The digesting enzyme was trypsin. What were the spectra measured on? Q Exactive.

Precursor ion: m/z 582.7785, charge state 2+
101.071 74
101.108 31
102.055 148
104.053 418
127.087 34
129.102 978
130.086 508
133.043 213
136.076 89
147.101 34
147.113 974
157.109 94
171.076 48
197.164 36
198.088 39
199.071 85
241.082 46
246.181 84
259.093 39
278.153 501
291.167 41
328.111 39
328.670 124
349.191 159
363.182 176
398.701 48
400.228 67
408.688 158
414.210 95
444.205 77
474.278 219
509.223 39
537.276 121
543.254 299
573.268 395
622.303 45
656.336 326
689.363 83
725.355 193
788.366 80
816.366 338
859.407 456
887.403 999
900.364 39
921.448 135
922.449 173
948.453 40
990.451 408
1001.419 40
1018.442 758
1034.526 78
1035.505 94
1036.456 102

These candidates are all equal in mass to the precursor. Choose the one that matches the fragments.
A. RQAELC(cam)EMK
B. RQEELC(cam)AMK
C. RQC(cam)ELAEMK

Selected: B, RQEELC(cam)AMK. Matched fragment ions of the b and y series: 5 for A, 14 for B and 5 for C.

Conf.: 99%
Annotation: 147.11 = y1 +K; 278.15 = y2 +M; 349.19 = y3 +A; 509.22 = y4 +C(cam); 622.30 = y5 +L; 414.21 = b3 +RQE; 543.25 = b4 +E; 656.34 = b5 +L; 328.67 = b5^2; 816.37 = b6 +C(cam); 408.69 = b6^2; 887.40 = b7 +A; 444.21 = b7^2; 1018.44 = b8 +M; 129.10 = y1-18; 130.09 = y1-17; 1001.42 = b8-17; 859.41 = a7; 990.45 = a8; 241.08 = internal-EE-18; 259.09 = internal-EE; 101.07 = imm. Q; 101.11 = imm. K; 102.06 = imm. E; 104.05 = imm. M; 133.04 = imm. C(cam)